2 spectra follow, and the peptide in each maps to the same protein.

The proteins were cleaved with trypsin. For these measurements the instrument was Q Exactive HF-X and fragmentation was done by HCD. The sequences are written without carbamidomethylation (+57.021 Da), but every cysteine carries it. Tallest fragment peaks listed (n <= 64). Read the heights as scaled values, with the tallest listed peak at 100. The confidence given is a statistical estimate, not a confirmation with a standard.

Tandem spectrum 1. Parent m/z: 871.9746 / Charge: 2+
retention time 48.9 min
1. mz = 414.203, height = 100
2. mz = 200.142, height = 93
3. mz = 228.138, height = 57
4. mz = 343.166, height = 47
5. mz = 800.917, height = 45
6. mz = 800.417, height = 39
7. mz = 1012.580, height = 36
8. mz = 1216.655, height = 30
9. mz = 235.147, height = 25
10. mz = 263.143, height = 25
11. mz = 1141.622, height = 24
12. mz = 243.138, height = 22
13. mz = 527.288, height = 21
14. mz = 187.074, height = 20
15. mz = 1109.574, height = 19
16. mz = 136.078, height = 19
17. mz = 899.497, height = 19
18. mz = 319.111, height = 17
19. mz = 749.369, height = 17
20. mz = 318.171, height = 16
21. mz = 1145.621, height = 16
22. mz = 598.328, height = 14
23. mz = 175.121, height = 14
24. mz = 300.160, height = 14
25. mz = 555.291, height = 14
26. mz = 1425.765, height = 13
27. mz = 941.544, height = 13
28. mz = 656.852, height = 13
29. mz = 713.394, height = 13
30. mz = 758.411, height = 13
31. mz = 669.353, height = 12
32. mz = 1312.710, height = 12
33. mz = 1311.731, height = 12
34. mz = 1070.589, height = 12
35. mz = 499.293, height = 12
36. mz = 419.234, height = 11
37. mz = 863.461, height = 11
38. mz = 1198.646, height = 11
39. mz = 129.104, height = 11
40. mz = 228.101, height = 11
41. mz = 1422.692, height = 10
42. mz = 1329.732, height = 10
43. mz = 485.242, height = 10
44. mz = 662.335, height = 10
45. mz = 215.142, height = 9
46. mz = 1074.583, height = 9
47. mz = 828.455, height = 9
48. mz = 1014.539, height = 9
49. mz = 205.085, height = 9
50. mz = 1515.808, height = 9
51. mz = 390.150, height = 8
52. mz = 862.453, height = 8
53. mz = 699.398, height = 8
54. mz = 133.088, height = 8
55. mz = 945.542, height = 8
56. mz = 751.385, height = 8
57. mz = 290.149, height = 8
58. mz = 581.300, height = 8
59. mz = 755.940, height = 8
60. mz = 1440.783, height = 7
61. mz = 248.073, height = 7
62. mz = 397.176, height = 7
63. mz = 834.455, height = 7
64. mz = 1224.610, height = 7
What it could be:
1. NIDAIAAEKEKEILEG | 99%
Labelled peaks: 205.085: y2 +EG, 318.171: y3 +L, 945.542: y8, 1074.583: y9 +E, 1145.621: y10 +A, 1216.655: y11 +A, 1329.732: y12 +I, 1515.808: y14 +DA, 758.411: y14++, 228.138: b2 +NI, 343.166: b3 +D, 414.203: b4 +A, 527.288: b5 +I, 598.328: b6 +A, 656.852: b12++, 1425.765: b13 +I, 713.394: b13++, 834.455: b15++ +LE, 187.074: y2-H2O, 300.160: y3-H2O, 800.417: y7-NH3, 1198.646: y11-H2O, 1311.731: y12-H2O, 1312.710: y12-NH3, 397.176: b4-NH3, 581.300: b6-NH3, 200.142: a2, 499.293: a5, 863.461: p-NH3++, 215.142: internal EI-CO, 243.138: internal EI

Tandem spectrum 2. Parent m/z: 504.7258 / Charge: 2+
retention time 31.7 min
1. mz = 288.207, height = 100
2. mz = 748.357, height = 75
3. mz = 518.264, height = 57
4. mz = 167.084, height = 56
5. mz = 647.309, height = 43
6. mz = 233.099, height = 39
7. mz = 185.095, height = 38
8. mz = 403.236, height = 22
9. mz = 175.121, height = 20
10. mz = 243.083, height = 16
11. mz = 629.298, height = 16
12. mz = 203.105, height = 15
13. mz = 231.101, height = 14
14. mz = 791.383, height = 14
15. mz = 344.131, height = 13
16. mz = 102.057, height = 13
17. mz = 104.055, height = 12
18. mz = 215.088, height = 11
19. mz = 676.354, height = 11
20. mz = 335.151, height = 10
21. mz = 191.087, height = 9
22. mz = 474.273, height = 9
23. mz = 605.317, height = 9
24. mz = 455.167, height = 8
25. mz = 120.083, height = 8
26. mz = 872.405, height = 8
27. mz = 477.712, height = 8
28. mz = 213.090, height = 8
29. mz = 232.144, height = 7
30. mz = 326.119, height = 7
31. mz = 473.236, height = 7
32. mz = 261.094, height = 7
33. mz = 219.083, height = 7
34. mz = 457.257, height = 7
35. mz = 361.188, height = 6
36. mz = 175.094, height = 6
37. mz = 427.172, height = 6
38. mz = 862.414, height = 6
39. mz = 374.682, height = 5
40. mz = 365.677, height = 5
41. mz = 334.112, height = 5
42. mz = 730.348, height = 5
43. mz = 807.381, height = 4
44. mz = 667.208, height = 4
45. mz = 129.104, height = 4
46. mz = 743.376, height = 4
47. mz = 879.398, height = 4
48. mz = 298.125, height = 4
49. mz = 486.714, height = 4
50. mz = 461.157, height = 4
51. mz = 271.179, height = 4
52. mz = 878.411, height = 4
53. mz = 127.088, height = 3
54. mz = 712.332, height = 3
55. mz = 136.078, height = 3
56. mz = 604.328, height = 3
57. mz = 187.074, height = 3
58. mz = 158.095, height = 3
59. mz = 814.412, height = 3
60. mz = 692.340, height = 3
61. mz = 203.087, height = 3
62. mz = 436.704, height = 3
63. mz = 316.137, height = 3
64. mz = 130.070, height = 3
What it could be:
1. EMTEDDLR | 99%
Labelled peaks: 175.121: y1 +R, 288.207: y2 +L, 403.236: y3 +D, 518.264: y4 +D, 647.309: y5 +E, 748.357: y6 +T, 374.682: y6++, 879.398: y7 +M, 261.094: b2 +EM, 158.095: y1-NH3, 271.179: y2-NH3, 629.298: y5-H2O, 730.348: y6-H2O, 365.677: y6-H2O++, 243.083: b2-H2O, 344.131: b3-H2O, 102.057: a1, 233.099: a2, 203.105: internal TE-CO, 213.090: internal TE-H2O, 231.101: internal TE, 461.157: internal TEDD, 104.055: immonium M
Apparently also in the isolation window: M(ox)ADAMIEGR (2+, m/z 505.23): 219.083: b2, 232.144: y2, 334.112: b3, 361.188: y3, 474.273: y4, 605.317: y5, 676.354: y6, 791.383: y7, 862.414: y8

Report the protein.
Ribosome-recycling factor (frr, A0A2R8A0F8, Carnobacterium divergens).

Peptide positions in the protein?
EMTEDDLR (147-154), NIDAIAAEKEKEILEG (170-185).

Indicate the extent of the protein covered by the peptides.
The peptides include 24 of the 185 residues of the protein (13%).